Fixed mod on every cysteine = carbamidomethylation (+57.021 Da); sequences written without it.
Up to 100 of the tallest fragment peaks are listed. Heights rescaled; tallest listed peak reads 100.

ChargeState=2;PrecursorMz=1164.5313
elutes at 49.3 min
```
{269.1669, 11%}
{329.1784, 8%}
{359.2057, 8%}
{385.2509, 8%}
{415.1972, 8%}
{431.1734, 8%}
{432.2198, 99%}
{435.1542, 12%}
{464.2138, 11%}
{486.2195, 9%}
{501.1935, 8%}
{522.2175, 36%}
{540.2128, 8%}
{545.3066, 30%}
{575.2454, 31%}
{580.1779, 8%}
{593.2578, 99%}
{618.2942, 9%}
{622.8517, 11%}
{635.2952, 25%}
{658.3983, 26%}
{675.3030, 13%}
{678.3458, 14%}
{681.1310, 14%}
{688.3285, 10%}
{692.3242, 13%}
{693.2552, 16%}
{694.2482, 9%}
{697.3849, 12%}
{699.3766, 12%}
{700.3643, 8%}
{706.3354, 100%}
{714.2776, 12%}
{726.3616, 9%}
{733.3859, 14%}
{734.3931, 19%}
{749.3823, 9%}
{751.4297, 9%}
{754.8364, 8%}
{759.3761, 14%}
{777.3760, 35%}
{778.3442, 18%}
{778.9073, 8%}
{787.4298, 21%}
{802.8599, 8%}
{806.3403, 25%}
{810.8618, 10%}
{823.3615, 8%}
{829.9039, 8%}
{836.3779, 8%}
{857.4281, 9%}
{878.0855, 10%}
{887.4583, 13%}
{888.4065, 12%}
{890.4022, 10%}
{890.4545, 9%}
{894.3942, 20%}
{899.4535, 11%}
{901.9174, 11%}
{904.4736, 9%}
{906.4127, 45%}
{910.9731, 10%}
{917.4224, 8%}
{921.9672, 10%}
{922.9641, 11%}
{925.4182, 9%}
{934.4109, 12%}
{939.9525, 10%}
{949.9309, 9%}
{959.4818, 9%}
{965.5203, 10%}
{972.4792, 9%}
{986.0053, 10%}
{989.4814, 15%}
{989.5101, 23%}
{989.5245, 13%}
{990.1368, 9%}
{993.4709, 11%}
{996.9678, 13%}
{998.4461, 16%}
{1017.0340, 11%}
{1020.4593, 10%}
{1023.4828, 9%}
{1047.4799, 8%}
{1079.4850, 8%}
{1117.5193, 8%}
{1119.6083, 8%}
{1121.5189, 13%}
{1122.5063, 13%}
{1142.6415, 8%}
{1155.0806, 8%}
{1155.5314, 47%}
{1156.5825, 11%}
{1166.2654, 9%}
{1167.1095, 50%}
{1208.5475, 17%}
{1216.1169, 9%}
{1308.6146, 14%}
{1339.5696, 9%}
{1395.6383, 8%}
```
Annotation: 415.1972 [y3-NH3], 432.2198 [y3], 522.2175 [b5], 545.3066 [y4], 575.2454 [b6-H2O], 593.2578 [b6], 658.3983 [y5], 678.3458 [a7], 688.3285 [b7-H2O], 706.3354 [b7], 749.3823 [a8], 759.3761 [b8-H2O], 777.3760 [b8], 787.4298 [y6], 802.8599 [y14-H2O++], 888.4065 [b9-H2O], 906.4127 [b9], 972.4792 [y8-NH3], 989.4814 [y8], 996.9678 [y18++], 1020.4593 [b10], 1121.5189 [b11], 1155.5314 [parent-H2O++], 1208.5475 [b12], 1308.6146 [y11], 1339.5696 [b13]
Proposed peptides: {"ATYDAAIAENTSMSDELIQER": "very strong, 99%"}
PTMs: none
Chemical formula: C96H154N26O39S
Theoretical neutral mass: 2327.0587 Da
Mass error: -4.6 ppm
Share of listed intensity explained: 47%
Bonds covered: 14 of 20
Order not fixed by the main ion series: A1-Y3, D4-A5, S14-D15, Q19-R21
Probably co-isolated: SDIDMMIGASLDSVAMVEGEMK (2+), giving 431.1734 [b4], 464.2138 [y4], 692.3242 [y6], 693.2552 [b6], 806.3403 [b7], 993.4709 [y9]

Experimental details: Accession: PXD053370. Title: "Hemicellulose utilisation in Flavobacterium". The sample is from Flavobacterium sp. F52. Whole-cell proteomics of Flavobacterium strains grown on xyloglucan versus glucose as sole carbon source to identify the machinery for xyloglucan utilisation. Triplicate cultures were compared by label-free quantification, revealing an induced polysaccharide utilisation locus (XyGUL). The sample: strain: DSM2064 (UW101); material: whole cells; medium: minimal A medium with xyloglucan. Digested with trypsin. The spectra were recorded on Orbitrap Fusion.